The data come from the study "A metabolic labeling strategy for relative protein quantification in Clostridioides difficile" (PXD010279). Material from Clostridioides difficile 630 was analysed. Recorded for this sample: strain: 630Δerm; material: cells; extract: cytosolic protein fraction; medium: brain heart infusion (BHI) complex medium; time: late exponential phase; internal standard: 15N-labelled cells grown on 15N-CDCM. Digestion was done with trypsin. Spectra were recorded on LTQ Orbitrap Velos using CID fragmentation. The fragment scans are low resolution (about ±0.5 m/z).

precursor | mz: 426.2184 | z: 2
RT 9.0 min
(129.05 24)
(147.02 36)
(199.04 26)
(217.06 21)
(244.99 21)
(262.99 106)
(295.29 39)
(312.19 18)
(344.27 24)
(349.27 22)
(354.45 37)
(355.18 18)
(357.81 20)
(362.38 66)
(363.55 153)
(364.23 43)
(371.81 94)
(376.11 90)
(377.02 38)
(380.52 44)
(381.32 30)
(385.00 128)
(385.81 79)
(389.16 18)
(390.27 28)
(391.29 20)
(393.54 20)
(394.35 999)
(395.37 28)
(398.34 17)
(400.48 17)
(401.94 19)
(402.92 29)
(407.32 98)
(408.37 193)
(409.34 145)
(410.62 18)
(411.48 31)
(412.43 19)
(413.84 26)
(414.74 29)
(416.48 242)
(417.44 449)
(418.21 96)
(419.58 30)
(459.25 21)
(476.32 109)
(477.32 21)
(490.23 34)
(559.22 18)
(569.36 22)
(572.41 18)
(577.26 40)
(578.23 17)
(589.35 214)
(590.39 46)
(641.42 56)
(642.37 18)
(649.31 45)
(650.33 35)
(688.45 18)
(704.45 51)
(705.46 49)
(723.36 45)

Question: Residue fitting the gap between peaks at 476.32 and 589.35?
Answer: The spacing of 113.03 matches leucine or isoleucine (L/I), whose residue mass is 113.08.

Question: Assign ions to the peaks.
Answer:
| m/z | ion |
|---|---|
| 147.02 | y1 |
| 244.99 | b2-H2O |
| 262.99 | b2 |
| 362.38 | y3 |
| 376.11 | b3 |
| 417.44 | precursor-H2O²⁺ |
| 459.25 | y4-NH3 |
| 476.32 | y4 |
| 477.32 | y4+i |
| 490.23 | b4 |
| 577.26 | b5 |
| 578.23 | b5+i |
| 589.35 | y5 |
| 590.39 | y5+i |
| 704.45 | y6 |

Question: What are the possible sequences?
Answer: M(ox)DLNSKK (almost certain, 99%)

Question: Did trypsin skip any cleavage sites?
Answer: 1 found, after K6.

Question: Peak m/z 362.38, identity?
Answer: The peak at m/z 362.38 comes from y3, that is, the last 3 residues (SKK), charge 1+.

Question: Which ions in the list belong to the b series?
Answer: b2, b3, b4 and b5.